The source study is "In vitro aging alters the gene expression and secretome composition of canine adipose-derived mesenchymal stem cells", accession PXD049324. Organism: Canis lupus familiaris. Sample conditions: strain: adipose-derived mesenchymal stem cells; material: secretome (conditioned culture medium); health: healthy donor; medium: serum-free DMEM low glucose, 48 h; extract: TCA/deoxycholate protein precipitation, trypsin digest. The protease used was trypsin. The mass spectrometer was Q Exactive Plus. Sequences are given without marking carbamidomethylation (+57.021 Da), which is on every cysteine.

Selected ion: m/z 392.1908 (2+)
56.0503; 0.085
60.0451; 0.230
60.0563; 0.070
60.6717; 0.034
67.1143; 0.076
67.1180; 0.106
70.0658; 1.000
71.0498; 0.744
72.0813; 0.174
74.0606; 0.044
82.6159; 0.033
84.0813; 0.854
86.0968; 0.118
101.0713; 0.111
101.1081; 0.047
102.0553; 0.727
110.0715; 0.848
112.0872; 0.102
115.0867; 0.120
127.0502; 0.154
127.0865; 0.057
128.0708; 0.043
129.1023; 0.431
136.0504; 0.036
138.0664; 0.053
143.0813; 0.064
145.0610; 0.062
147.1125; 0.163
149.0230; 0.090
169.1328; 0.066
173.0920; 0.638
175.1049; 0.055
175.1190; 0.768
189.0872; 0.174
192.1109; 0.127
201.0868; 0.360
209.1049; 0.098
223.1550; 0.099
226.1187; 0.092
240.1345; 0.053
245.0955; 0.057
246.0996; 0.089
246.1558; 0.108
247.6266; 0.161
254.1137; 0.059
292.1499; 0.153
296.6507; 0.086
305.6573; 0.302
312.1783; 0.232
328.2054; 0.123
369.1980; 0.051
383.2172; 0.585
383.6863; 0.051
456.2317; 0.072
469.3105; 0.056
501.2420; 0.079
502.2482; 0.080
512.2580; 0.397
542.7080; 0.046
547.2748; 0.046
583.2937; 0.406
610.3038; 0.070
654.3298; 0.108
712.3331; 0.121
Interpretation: EAAEAHR (high)
Mods: none | Molecular formula: C31H50N12O12 | Calculated monoisotopic mass: 782.3671 Da | Matched intensity: 46% | Taxon: Canis lupus | Observed mass: 782.367 Da | Residues the ladder does not order: none
Fragment assignments: 102.0553: a1 | 110.0715: imm. H | 112.0872: imm. R-NH3 | 115.0867: internal-AA-CO | 143.0813: internal-AA | 173.0920: a2 | 175.1190: y1 | 201.0868: b2 | 209.1049: internal-AH | 247.6266: y4-H2O(2+) | 254.1137: b3-H2O | 292.1499: y5(2+) | 312.1783: y2 | 383.2172: y3 | 512.2580: y4 | 583.2937: y5 | 654.3298: y6